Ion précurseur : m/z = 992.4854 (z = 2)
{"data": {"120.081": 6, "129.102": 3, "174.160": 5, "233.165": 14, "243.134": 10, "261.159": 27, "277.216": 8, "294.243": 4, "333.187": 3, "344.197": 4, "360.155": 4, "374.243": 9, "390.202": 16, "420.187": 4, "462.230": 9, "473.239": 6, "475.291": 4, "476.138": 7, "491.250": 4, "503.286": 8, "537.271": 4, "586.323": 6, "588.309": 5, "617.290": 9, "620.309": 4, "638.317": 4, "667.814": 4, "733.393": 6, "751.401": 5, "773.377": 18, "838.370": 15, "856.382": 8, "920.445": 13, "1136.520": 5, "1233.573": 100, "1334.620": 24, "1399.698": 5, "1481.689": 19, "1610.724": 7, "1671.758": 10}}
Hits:
1. LFLEFTPSEFPVDETGR [firm]
Modified residues: none
Elemental formula: C92H134N20O29
Theoretical neutral mass: 1982.9626 Da
Precursor mass error: -3.2 ppm
Matched intensity: 79%
Backbone bonds with an ion: 10 of 16
Species: Candida albicans
Neutral mass: 1982.956 Da
Identified fragments:
ion	m/z
y3	333.187
y4	462.230
y7	773.377
y8	920.445
y10	1136.520
y11	1233.573
y11^2+	617.290
y12	1334.620
y12^2+	667.814
y13	1481.689
y14	1610.724
b2	261.159
b3	374.243
b4	503.286
b6	751.401
b6-H2O	733.393
a2	233.165
a4	475.291
int. LE	243.134
int. FPV	344.197
int. FLE	390.202
int. EFPV	473.239
int. LEFT	491.250
int. FLEF	537.271
immonium F	120.081

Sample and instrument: The origin of the sample is Candida albicans. Sample conditions: strain: SC5314; material: biofilm-derived extracellular vesicles; medium: RPMI 1640 with HEPES; time: 48 h biofilm growth. Proteolysis: trypsin. Instrument = Q Exactive HF.